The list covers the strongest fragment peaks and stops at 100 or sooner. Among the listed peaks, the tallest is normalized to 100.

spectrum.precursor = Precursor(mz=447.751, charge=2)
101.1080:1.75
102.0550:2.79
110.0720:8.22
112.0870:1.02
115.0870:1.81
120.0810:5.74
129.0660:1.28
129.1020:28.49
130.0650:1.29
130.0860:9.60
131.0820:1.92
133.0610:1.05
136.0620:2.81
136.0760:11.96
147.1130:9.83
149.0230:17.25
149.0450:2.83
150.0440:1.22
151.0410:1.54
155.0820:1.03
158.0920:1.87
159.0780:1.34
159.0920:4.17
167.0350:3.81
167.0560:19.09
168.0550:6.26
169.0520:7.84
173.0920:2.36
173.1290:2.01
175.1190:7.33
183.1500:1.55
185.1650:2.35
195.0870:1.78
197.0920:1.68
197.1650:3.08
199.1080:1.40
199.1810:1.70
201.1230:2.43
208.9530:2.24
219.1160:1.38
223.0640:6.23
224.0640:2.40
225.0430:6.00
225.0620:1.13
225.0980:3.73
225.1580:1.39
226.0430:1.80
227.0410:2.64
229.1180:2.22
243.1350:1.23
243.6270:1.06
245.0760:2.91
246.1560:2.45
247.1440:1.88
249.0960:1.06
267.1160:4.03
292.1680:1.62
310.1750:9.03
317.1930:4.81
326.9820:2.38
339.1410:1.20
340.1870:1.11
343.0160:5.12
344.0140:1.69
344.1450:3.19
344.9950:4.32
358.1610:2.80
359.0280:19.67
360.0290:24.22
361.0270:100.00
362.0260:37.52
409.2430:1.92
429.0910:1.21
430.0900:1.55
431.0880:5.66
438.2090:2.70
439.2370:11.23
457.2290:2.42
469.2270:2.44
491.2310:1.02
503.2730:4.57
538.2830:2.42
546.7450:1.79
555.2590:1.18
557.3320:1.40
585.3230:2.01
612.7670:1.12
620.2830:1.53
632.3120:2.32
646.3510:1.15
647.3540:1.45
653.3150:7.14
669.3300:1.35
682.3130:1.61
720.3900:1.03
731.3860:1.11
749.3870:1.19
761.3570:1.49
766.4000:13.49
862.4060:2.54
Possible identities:
1. KLDEVYK - 99%
Chemical formula: C41H67N9O13
Bond coverage: 6 of 6
Residues whose order the peaks leave open: none
Explained peaks: 147.1130 y1, 310.1750 y2, 409.2430 y3, 538.2830 y4, 653.3150 y5, 766.4000 y6, 243.6270 b4^2, 585.3230 b5, 129.1020 y1-18, 130.0860 y1-17, 225.1580 b2-17, 340.1870 b3-17, 469.2270 b4-17, 101.1080 a1, 557.3320 a5, 439.2370 parent-17^2, 102.0550 imm(E), 136.0760 imm(Y)

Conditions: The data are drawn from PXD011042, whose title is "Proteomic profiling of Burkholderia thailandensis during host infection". The study's record names Homo sapiens and Burkholderia thailandensis. Experimental condition: extract: total lysate (input); fraction: gel band 10. The protease used was trypsin. Measurements were performed with Q Exactive as the instrument.